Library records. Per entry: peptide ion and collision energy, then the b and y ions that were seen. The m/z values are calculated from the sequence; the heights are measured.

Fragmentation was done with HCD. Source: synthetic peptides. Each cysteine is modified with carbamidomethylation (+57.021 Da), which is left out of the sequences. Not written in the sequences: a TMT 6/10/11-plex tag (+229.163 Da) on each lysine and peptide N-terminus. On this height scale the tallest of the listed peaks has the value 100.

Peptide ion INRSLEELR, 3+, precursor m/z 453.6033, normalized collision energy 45
* 175.119 / 100% (y1)
* 288.203 / 69% (y2)
* 343.254 / 36% (b1)
* 546.288 / 26% (y4)
* 457.297 / 23% (b2)
* 746.404 / 19% (y6)
* 417.246 / 18% (y3)
* 307.203 / 17% (b3++)
* 471.782 / 16% (b6++)
* 659.372 / 14% (y5)
* 350.719 / 13% (b4++)
* 407.261 / 8% (b5++)
* 536.303 / 5% (b7++)
* 508.778 / 3% (y8++)
* 592.845 / 2% (b8++)

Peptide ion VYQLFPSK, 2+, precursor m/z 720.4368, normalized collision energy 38
* 560.361 / 100% (y3)
* 329.239 / 65% (b1)
* 620.361 / 48% (b3)
* 707.429 / 30% (y4)
* 733.445 / 30% (b4)
* 492.302 / 28% (b2)
* 376.276 / 25% (y1)
* 880.513 / 15% (b5)
* 820.513 / 9% (y5)
* 463.308 / 8% (y2)
* 1111.635 / 7% (y7)
* 948.572 / 3% (y6)

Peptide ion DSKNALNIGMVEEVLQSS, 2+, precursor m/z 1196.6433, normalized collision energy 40
* 686.403 / 100% (b9++)
* 751.924 / 63% (b10++)
* 865.979 / 39% (b12++)
* 930.500 / 34% (b13++)
* 801.458 / 29% (b11++)
* 1201.694 / 16% (b7)
* 345.197 / 12% (b1)
* 974.567 / 11% (b5)
* 903.530 / 10% (b4)
* 1087.651 / 9% (b6)
* 1314.778 / 6% (b8)
* 1371.800 / 6% (b9)
* 789.487 / 4% (b3)
* 980.035 / 4% (b14++)
* 1502.840 / 4% (b10)
* 106.050 / 3% (y1)
* 321.140 / 2% (y3)
* 432.229 / 2% (b2)
* 1036.577 / 1% (b15++)

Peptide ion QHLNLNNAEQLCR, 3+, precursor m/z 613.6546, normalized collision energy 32
* 361.711 / 100% (b4++)
* 495.288 / 57% (b2)
* 705.335 / 33% (y5)
* 1004.458 / 28% (y8)
* 890.415 / 27% (y7)
* 776.372 / 25% (y6)
* 576.292 / 22% (y4)
* 418.253 / 21% (b5++)
* 475.274 / 20% (b6++)
* 304.690 / 19% (b3++)
* 248.147 / 17% (b2++)
* 532.296 / 17% (b7++)
* 722.415 / 16% (b4)
* 358.229 / 12% (b1)
* 448.234 / 11% (y3)
* 608.372 / 10% (b3)
* 1117.542 / 10% (y9)
* 335.150 / 9% (y2)
* 567.815 / 9% (b8++)
* 1231.585 / 8% (y10)
* 175.119 / 7% (y1)
* 835.499 / 5% (b5)
* 632.336 / 3% (b9++)
* 949.542 / 3% (b6)
* 696.365 / 1% (b10++)

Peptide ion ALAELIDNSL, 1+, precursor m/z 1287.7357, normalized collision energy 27
* 955.566 / 100% (b7)
* 840.539 / 99% (b6)
* 727.455 / 94% (b5)
* 614.371 / 63% (b4)
* 1069.609 / 41% (b8)
* 1156.641 / 39% (b9)
* 485.328 / 28% (b3)
* 414.291 / 24% (b2)
* 301.207 / 12% (b1)
* 561.288 / 2% (y5)
* 987.536 / 2% (y9)
* 674.372 / 1% (y6)
* 803.415 / 1% (y7)
* 874.452 / 1% (y8)

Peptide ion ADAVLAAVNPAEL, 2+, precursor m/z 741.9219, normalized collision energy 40
* 586.340 / 100% (b4)
* 770.461 / 86% (b6)
* 699.424 / 85% (b5)
* 841.498 / 76% (b7)
* 487.271 / 44% (b3)
* 416.234 / 33% (b2)
* 429.234 / 17% (y4)
* 940.567 / 16% (b8)
* 1054.609 / 11% (b9)
* 301.207 / 6% (b1)
* 261.145 / 4% (y2)
* 132.102 / 3% (y1)
* 332.182 / 3% (y3)

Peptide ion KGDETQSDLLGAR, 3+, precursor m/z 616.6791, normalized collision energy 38
* 380.242 / 100% (b3++)
* 660.346 / 89% (b8++)
* 529.346 / 56% (y5)
* 175.119 / 46% (y1)
* 444.763 / 22% (b4++)
* 716.888 / 19% (b9++)
* 559.316 / 14% (b6++)
* 495.287 / 12% (b5++)
* 1089.553 / 12% (y10)
* 303.178 / 11% (y3)
* 731.405 / 11% (y7)
* 416.262 / 9% (y4)
* 837.459 / 7% (b12++)
* 960.511 / 7% (y9)
* 294.218 / 6% (b1++)
* 602.832 / 6% (b7++)
* 859.463 / 6% (y8)
* 644.373 / 5% (y6)
* 246.156 / 4% (y2)
* 801.941 / 4% (b11++)
* 1261.602 / 4% (y12)
* 322.728 / 3% (b2++)
* 773.430 / 3% (b10++)
* 759.477 / 2% (b3)
* 587.428 / 1% (b1)
* 888.519 / 1% (b4)
* 989.567 / 1% (b5)

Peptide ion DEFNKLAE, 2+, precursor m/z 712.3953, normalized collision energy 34
* 638.869 / 100% (b7++)
* 603.350 / 97% (b6++)
* 546.808 / 72% (b5++)
* 345.197 / 54% (b1)
* 474.240 / 31% (b2)
* 1079.593 / 28% (y7)
* 950.551 / 22% (y6)
* 735.351 / 20% (b4)
* 689.440 / 13% (y4)
* 803.482 / 12% (y5)
* 621.308 / 11% (b3)

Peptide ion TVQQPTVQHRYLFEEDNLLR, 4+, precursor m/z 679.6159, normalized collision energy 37
* 430.286 / 100% (b2)
* 558.345 / 95% (b3)
* 1015.526 / 54% (y16++)
* 686.403 / 49% (b4)
* 515.330 / 41% (y4)
* 175.119 / 31% (y1)
* 866.942 / 26% (y13++)
* 331.218 / 25% (b1)
* 916.476 / 21% (y14++)
* 802.913 / 20% (y12++)
* 759.400 / 17% (y6)
* 967.000 / 17% (y15++)
* 630.357 / 16% (y5)
* 888.442 / 11% (y7)
* 734.383 / 10% (y11++)
* 1035.510 / 9% (y8)
* 677.353 / 7% (y16+++)
* 288.203 / 6% (y2)
* 401.287 / 6% (y3)
* 884.504 / 4% (b6)
* 1148.595 / 4% (y9)
* 1311.658 / 4% (y10)
* 523.290 / 3% (b11+++)
* 702.899 / 3% (b10++)
* 784.431 / 2% (b11++)
* 1079.556 / 2% (y17++)